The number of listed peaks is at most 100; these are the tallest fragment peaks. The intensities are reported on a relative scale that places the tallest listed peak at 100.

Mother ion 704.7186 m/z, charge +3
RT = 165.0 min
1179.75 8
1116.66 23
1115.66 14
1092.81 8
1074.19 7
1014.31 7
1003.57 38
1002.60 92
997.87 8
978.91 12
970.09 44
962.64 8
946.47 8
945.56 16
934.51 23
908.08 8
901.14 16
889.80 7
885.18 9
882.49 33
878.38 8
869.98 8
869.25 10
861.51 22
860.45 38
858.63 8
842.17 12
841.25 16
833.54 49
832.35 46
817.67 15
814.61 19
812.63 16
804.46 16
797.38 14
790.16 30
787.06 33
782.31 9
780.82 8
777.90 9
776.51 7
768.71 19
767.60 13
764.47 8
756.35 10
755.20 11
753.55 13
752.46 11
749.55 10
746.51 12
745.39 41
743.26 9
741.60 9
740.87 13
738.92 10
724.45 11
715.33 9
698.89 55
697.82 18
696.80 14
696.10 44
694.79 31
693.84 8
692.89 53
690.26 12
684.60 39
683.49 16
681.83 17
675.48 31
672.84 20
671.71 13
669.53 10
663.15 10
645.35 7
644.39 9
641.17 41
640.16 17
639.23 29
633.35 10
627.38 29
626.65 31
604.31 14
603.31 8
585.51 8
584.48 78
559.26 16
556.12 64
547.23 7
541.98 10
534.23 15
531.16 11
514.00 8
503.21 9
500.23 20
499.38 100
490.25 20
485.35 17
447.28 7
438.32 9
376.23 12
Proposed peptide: [TMT6plex]-MAVISEHLGLSWAELAR [almost certain, 99%]
PTMs: a TMT 6/10/11-plex tag on the N-terminus
Formula: C92[13C]4H155N24[15N]O26S
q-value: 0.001
Protein match: Ankyrin-1 (ANK1, P16157)
Taxon: Homo sapiens
Order not shown by the fragments: M1-A2, S5-E6, A13-R17
Peak labels: 559.26: y5, 745.39: y6 +W, 832.35: y7 +S, 945.56: y8 +L, 1002.60: y9 +G, 1115.66: y10 +L, 626.65: y11++ +H, 841.25: y15++, 531.16: b3 +[TMT6plex]-MAV, 644.39: b4 +I, 860.45: b6 +SE, 499.38: b7++ +H, 556.12: b8++ +L, 584.48: b9++ +G, 641.17: b10++ +L, 684.60: b11++ +S, 503.21: a3, 698.89: p-H2O+++, 746.51: y6 isotope, 861.51: b6 isotope, 946.47: y8 isotope, 1003.57: y9 isotope

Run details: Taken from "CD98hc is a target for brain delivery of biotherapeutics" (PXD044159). In terms of species, the sample is from Homo sapiens. The study engineers an Fc-based transport vehicle binding CD98hc (SLC3A2) to carry antibodies across the blood-brain barrier, and characterises its kinetics and biodistribution in knock-in mice and cynomolgus monkeys. These runs are TMT-multiplexed proteomics of isolated brain vessels (capillaries), likely used to profile membrane transporter targets such as CD98hc at the blood-brain barrier. The runs are two TMT sets, each split into 8 high-pH fractions. The sample was digested using trypsin. Peptides were fragmented with CID and the spectra were recorded on Orbitrap Fusion. The fragment scans are low resolution (about ±0.5 m/z).